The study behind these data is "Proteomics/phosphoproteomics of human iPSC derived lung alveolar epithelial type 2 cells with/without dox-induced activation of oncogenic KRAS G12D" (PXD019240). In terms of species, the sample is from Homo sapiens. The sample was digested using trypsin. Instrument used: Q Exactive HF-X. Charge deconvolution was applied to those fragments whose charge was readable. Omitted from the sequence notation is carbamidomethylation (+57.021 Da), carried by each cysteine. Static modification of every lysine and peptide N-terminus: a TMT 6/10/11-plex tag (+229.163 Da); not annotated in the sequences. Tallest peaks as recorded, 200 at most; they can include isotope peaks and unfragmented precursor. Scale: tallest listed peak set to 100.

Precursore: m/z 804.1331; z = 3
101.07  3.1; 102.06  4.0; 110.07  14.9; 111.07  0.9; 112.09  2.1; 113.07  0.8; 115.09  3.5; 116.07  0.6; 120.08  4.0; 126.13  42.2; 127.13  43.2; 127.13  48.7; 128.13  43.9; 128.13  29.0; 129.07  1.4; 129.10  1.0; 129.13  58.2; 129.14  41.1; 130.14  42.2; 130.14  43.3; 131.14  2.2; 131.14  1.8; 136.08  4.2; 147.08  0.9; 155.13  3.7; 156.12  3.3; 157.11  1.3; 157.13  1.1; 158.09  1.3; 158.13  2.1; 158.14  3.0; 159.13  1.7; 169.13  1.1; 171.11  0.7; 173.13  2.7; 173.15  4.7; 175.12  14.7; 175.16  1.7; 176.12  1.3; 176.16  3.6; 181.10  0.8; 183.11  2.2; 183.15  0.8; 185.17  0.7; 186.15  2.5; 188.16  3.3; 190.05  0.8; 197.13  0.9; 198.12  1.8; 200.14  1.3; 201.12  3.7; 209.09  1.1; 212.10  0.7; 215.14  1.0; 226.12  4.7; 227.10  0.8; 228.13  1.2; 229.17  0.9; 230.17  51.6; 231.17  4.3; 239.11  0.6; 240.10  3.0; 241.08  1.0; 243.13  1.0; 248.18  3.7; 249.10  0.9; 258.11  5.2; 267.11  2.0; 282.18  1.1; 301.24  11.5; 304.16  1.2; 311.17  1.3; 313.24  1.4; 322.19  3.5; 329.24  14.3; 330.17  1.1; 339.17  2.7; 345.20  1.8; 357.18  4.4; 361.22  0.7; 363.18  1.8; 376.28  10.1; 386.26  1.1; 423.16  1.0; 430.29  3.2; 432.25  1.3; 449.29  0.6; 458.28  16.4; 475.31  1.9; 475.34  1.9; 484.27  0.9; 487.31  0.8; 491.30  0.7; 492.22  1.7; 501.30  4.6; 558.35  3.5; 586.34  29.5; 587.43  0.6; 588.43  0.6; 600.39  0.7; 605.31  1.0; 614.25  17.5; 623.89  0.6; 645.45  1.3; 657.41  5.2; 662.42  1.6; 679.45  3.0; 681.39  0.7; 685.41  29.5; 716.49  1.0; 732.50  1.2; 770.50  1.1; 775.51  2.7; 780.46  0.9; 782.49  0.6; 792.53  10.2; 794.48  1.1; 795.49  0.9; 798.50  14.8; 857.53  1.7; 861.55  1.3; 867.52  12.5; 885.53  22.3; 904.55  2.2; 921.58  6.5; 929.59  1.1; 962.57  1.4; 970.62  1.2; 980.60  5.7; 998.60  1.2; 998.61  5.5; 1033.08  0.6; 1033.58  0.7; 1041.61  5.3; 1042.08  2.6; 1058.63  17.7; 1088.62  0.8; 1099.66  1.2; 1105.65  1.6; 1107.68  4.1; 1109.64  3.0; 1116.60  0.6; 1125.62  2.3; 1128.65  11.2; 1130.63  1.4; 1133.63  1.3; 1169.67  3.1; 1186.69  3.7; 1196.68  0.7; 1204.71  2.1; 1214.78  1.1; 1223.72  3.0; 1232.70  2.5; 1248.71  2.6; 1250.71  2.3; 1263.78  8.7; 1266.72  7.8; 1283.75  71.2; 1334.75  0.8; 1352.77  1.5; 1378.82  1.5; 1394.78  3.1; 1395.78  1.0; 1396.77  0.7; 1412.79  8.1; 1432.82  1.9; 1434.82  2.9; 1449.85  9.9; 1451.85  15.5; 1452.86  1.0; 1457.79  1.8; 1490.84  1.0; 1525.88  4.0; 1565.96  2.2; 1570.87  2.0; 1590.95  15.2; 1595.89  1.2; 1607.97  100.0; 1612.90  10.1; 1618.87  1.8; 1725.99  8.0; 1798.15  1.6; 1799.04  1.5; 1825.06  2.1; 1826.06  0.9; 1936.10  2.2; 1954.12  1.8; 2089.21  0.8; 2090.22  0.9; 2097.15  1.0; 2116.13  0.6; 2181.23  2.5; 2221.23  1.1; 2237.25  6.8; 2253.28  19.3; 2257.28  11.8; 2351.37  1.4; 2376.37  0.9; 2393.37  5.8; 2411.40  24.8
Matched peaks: 175.12 is y1, 322.19 is y2, 679.45 is y3, 792.53 is y4, 921.58 is y5, 1058.63 is y6, 1186.69 is y7, 1283.75 is y8, 1412.79 is y9, 1525.88 is y10, 1612.90 is y11, 1725.99 is y12, 1825.06 is y13, 329.24 is b1, 458.28 is b2, 586.34 is b3, 685.41 is b4, 798.50 is b5, 885.53 is b6, 998.61 is b7, 1352.77 is b10, 1618.87 is b12, 2089.21 is b14, 157.11 is y1-H2O, 158.09 is y1-NH3, 662.42 is y3-NH3, 775.51 is y4-NH3, 904.55 is y5-NH3, 1041.61 is y6-NH3, 1169.67 is y7-NH3, 1266.72 is y8-NH3, 1394.78 is y9-H2O, 1595.89 is y11-NH3, 1936.10 is y14-NH3, 867.52 is b6-H2O, 980.60 is b7-H2O, 1109.64 is b8-H2O, 1334.75 is b10-H2O, 301.24 is a1, 430.29 is a2, 558.35 is a3, 657.41 is a4, 770.50 is a5, 857.53 is a6, 970.62 is a7, 173.13 is internal LS-CO, 183.11 is internal LS-H2O, 198.12 is internal PQ-CO, 200.14 is internal QV-CO, 201.12 is internal LS, 209.09 is internal EP-H2O, 215.14 is internal LE-CO, 226.12 is internal PQ, 227.10 is internal EP, 228.13 is internal QV, 239.11 is internal HE-CO, 240.10 is internal EQ-H2O, 243.13 is internal LE, 249.10 is internal HE-H2O, 258.11 is internal EQ, 267.11 is internal HE, 330.17 is internal SLE, 339.17 is internal EQV-H2O, 357.18 is internal EQV, 363.18 is internal PQH, 492.22 is internal EPQH, 600.39 is internal ELK, 605.31 is internal PQHEL, 962.57 is internal PQHELK, 101.07 is immonium Q, 102.06 is immonium E, 110.07 is immonium H, 112.09 is immonium R-NH3, 120.08 is immonium F, 230.17 is cleaved tag, 126.13 is reporter, 127.13 is reporter, 127.13 is reporter, 128.13 is reporter, 128.13 is reporter, 129.13 is reporter, 129.14 is reporter, 130.14 is reporter, 130.14 is reporter, 131.14 is reporter, 131.14 is reporter, 111.07 is immonium H+i, 176.12 is y1+i, 231.17 is cleaved tag+i, 1395.78 is y9-H2O+i, 1396.77 is y9-H2O+2i, 1826.06 is y13+i, 2090.22 is b14+i
Ranked matches:
1. VEQVLSLEPQHELKFR 99%
Modified residues: only the fixed ones
Elemental formula: C104[13C]8H182N26[15N]2O30
Matched intensity: 69%
Bond coverage: 15 of 15
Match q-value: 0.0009
Source protein: Vesicle-associated membrane protein-associated protein B/C (VAPB, O95292)
Precursor neutral mass: 2409.377 Da